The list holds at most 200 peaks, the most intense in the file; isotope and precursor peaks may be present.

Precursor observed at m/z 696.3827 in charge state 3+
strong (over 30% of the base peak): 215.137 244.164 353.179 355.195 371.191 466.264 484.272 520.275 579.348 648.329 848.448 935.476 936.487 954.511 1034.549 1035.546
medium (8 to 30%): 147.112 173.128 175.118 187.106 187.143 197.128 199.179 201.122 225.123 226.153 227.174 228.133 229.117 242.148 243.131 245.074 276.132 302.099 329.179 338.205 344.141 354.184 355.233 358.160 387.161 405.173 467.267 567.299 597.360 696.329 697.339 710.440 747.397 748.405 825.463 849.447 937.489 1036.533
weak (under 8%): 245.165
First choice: EIQLLLDEVVSTVQFEPK - almost certain
Formula: C95H155N21O31; Explained intensity: 92%; Backbone bonds with an ion: 16 of 17; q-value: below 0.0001; Taxon: Saccharomyces cerevisiae; Order not shown by the fragments: E1-I2
Interpreted peaks:
m/z 935.476: y8
m/z 244.164: y2
m/z 353.179: b3-H2O
m/z 1034.549: y9
m/z 936.487: y8 isotope
m/z 215.137: a2
m/z 648.329: y5
m/z 371.191: b3
m/z 520.275: y4
m/z 466.264: b4-H2O
m/z 484.272: b4
m/z 579.348: b5-H2O
m/z 954.511: b8
m/z 355.195: y3-H2O
m/z 1035.546: y9 isotope
m/z 848.448: y7
m/z 245.074: int DE
m/z 228.133: int VQ
m/z 747.397: y6
m/z 225.123: b2-H2O
m/z 199.179: int LL-CO
m/z 227.174: int LL
m/z 405.173: int QFE
m/z 597.360: b5
m/z 147.112: y1
m/z 243.131: b2
m/z 710.440: b6
m/z 358.160: int LDE
m/z 354.184: b3-H2O isotope
m/z 229.117: int LD
m/z 849.447: y7 isotope
m/z 937.489: y8 2nd isotope
m/z 567.299: y10^2+
m/z 226.153: y2-H2O
m/z 173.128: int TV-CO
m/z 1036.533: b9-NH3
m/z 344.141: int DEV
m/z 748.405: y6 isotope
m/z 242.148: int IQ
m/z 329.179: int TVQ
m/z 825.463: b7
m/z 467.267: b4-H2O isotope
m/z 201.122: int TV
m/z 276.132: int QF
m/z 187.106: y3^2+
m/z 387.161: int QFE-H2O
m/z 355.233: int IQL
m/z 245.165: y2 isotope

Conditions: The sample comes from Saccharomyces cerevisiae. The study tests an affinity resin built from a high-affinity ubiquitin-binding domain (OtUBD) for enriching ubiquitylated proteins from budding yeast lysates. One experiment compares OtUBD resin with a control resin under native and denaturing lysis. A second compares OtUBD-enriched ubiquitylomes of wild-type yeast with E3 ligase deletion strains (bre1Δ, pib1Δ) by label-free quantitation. Sample details: material: whole cell lysate, affinity pulldown eluate; medium: YPD; time: mid-exponential phase. The sample was digested using trypsin. MS used: Q Exactive.